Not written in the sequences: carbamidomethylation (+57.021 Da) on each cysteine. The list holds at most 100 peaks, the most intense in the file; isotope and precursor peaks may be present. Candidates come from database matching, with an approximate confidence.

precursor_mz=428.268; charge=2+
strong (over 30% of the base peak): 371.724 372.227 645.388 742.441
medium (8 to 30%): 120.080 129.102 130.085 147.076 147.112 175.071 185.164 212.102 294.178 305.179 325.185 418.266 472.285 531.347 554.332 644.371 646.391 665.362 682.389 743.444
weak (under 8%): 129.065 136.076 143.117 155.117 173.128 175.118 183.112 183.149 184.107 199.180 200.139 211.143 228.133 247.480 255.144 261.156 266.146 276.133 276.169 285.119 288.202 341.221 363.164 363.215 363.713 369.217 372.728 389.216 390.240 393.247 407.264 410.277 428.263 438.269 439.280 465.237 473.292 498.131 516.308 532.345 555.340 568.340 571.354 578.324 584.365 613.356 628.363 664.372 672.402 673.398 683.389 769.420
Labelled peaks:
129.102,y1-H2O
130.085,y1-NH3
147.112,y1
183.149,a2
184.107,int. PN-CO
200.139,y2-H2O
211.143,b2
212.102,int. PN
228.133,int. NL
305.179,y3
325.185,b3
363.215,y7-NH3++
363.713,y7-NH3++ isotope
371.724,y7++
372.227,y7++ isotope
372.728,y7++ 2nd isotope
410.277,a4
418.266,y4
428.263,parent++
438.269,b4
531.347,y5
628.363,y6-NH3
645.388,y6
646.391,y6 isotope
742.441,y7
743.444,y7 isotope
Rank 1: IPNLISAK, probability 99%
Mods: none
Elemental formula: C39H70N10O11
Matched intensity: 62%
Bond coverage: 6 of 7
Protein match: Autophagy-related protein 2 (atg-2, Q21480)
Organism: Caenorhabditis elegans
Order taken from the database: S6-A7

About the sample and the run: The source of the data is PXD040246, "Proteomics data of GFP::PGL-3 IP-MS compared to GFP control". The material is from Caenorhabditis elegans. Digestion of the proteins employed trypsin. Run on Orbitrap Exploris 480, fragmented with HCD.